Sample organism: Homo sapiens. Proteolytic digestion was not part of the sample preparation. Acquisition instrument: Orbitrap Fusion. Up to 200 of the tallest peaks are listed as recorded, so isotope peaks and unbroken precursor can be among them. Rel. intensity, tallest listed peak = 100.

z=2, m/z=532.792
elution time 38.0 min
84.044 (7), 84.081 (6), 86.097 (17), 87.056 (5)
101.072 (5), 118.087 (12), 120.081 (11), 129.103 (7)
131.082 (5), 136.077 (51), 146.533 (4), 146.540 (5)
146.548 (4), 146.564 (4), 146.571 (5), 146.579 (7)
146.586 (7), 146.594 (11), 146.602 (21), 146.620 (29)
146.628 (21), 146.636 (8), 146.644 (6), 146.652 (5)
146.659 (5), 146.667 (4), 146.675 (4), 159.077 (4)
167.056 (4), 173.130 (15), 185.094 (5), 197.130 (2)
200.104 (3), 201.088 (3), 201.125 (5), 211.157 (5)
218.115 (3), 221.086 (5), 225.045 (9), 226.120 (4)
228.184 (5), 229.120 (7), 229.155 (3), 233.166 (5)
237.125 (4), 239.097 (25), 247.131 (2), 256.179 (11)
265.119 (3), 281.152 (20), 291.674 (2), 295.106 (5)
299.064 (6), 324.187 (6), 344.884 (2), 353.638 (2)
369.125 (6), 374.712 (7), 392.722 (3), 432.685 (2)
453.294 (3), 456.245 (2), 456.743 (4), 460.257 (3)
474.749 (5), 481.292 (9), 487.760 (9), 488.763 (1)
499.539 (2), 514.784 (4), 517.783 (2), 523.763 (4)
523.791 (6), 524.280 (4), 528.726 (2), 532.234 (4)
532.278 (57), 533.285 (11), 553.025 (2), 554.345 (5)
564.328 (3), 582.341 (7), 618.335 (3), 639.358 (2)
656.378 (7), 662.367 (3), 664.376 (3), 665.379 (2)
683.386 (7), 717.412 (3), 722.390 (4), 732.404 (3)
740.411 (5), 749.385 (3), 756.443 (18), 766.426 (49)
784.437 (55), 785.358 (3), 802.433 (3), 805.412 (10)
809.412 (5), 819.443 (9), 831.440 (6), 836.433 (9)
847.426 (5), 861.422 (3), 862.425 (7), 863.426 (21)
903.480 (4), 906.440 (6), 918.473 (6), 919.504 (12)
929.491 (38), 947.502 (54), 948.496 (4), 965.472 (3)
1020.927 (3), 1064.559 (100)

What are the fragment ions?
118.087 = y1 | 281.152 = y2 | 809.412 = y7 | 256.179 = b2 | 481.292 = b4 | 582.341 = b5 | 291.674 = b5^2 | 683.386 = b6 | 784.437 = b7 | 392.722 = b7^2 | 947.502 = b8 | 564.328 = b5-18 | 766.426 = b7-18 | 929.491 = b8-18 | 228.184 = a2 | 453.294 = a4 | 554.345 = a5 | 756.443 = a7 | 919.504 = a8 | 523.791 = parent-18^2 | 524.280 = parent-17^2 | 84.044 = imm Q-17 | 101.072 = imm Q | 136.077 = imm Y

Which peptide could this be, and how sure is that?
RVPQTTTYV
ID confidence: 0.99
Alternative assignments: n/a

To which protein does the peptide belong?
Activating transcription factor 7-interacting protein 1 (ATF7IP, Q6VMQ6), residues 1098 to 1106.

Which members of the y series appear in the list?
y1, y2 and y7.